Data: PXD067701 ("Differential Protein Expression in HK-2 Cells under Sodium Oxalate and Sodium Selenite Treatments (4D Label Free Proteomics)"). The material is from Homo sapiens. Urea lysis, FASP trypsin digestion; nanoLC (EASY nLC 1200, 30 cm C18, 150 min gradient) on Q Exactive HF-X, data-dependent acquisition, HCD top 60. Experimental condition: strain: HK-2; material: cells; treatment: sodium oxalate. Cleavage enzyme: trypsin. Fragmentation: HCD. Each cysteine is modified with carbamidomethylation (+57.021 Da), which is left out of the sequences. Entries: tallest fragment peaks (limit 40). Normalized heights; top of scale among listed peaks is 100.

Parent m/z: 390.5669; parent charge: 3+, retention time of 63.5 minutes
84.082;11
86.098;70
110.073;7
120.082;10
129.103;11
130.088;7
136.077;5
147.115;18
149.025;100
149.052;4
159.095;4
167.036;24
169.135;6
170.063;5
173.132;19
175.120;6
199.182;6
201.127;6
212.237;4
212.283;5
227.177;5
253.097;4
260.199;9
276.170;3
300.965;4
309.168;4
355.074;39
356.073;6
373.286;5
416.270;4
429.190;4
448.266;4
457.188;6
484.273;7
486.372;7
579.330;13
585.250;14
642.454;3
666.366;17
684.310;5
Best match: DHGFAGVILIK, confident
Mods: none
Formula: C55H88N14O14
Theoretical neutral mass: 1168.6604 Da
Precursor mass error: +15.7 ppm
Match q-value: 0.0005
Protein's organism: Homo sapiens
Specificity: one end was not made by the enzyme
Fragment assignments: Imm-L/I 86.10; y1 147.12; b6 585.25; y1-H2O 129.10; Imm-K-NH3 84.08; Imm-F 120.08; y2 260.20; y4 486.37; Imm-H 110.07; y1-NH3 130.09; b4 457.19; b7 684.31; y3 373.29; b2 253.10; a4 429.19; y6 642.45